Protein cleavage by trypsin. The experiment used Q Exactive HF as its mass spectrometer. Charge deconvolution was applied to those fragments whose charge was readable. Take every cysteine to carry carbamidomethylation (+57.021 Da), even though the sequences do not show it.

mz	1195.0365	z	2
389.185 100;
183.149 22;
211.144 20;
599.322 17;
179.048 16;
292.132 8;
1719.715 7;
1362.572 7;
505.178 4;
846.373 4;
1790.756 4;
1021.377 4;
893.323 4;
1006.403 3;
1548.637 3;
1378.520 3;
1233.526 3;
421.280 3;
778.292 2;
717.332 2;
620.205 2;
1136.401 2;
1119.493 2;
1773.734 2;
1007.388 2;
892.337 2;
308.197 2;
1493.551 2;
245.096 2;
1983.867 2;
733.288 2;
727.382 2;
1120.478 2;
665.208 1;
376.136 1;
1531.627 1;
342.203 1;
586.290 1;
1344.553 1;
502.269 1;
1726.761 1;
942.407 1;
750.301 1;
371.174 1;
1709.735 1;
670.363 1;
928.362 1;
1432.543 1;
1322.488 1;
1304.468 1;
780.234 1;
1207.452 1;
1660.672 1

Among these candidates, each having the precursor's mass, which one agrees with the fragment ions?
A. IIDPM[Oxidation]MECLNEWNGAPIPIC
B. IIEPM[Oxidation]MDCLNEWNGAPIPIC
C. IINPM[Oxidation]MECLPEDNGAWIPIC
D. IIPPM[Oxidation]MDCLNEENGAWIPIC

Best fit: A
b and y ions with a match: 17 for A, 15 for B, 4 for C and 5 for D.

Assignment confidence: probable
Peak annotations:
ion	m/z
y1	179.05
internal PI-CO	183.15
internal PI	211.14
internal PM[Oxidation]	245.10
y2	292.13
internal PIP	308.20
b3	342.20
y3-H2O	371.17
internal PM[Oxidation]M	376.14
y3	389.19
internal PIPI	421.28
y4	502.27
internal PM[Oxidation]ME	505.18
b5	586.29
y5	599.32
internal PM[Oxidation]MEC	665.21
y6	670.36
b6	717.33
y7	727.38
internal PM[Oxidation]MECL	778.29
b7	846.37
b8-CH4SO	942.41
b8	1006.40
b9	1119.49
b10	1233.53
b11-H2O	1344.55
b11	1362.57
b12-NH3	1531.63
b14	1719.72
b15-CH4SO	1726.76
b15-NH3	1773.73
b15	1790.76
b17-NH3	1983.87